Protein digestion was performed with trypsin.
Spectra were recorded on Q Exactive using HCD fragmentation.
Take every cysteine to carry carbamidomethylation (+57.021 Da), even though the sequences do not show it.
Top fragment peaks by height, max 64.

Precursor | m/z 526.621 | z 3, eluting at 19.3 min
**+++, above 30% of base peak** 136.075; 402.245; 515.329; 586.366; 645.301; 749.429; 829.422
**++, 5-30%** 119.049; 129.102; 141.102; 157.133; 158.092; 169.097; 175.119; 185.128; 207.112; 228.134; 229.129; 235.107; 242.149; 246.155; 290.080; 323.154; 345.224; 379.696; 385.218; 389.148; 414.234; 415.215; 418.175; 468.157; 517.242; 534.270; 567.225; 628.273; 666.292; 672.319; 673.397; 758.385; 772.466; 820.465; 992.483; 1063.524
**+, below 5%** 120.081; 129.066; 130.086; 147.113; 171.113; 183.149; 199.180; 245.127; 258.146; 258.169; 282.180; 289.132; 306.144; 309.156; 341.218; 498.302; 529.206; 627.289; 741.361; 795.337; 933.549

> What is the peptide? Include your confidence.
KCEVQLAYAIGVAR
Match confidence: 99%
Alternatives: none

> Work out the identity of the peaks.
* 136.075 = immonium Y
* 157.133 = int. LA-CO
* 158.092 = y(1)-NH3
* 171.113 = int. IG
* 175.119 = y(1)
* 185.128 = int. LA
* 207.112 = int. AY-CO
* 228.134 = int. VQ
* 229.129 = y(2)-NH3
* 235.107 = int. AY
* 242.149 = int. QL
* 246.155 = y(2)
* 258.169 = y(5)^2+
* 289.132 = b(2)
* 290.080 = int. CE
* 306.144 = int. AYA
* 323.154 = b(5)^2+
* 341.218 = int. VQL
* 345.224 = y(3)
* 379.696 = b(6)^2+
* 385.218 = y(4)-NH3
* 389.148 = int. CEV
* 402.245 = y(4)
* 415.215 = b(7)^2+
* 418.175 = b(3)
* 498.302 = y(5)-NH3
* 515.329 = y(5)
* 517.242 = b(4)
* 586.366 = y(6)
* 627.289 = b(5)-H2O
* 628.273 = b(5)-NH3
* 645.301 = b(5)
* 741.361 = b(6)-NH3
* 749.429 = y(7)
* 758.385 = b(6)
* 820.465 = y(8)
* 829.422 = b(7)
* 933.549 = y(9)
* 992.483 = b(8)
* 1063.524 = b(9)